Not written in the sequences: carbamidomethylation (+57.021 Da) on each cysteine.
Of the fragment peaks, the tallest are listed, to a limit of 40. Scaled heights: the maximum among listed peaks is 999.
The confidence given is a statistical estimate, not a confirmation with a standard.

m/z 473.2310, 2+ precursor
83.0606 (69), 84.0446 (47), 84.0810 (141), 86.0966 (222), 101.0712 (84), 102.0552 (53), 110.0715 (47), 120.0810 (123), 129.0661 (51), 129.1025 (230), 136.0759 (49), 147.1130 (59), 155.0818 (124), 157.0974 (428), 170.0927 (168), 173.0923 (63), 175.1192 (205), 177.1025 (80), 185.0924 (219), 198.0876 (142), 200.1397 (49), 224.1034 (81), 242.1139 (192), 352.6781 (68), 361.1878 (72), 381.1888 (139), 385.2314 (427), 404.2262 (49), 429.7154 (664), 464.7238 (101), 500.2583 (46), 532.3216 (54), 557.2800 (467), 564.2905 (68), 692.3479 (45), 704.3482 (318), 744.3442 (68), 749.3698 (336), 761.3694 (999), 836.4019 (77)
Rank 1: no reliable match

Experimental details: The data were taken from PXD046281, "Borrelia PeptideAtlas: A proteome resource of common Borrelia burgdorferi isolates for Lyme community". organism=Borreliella burgdorferi.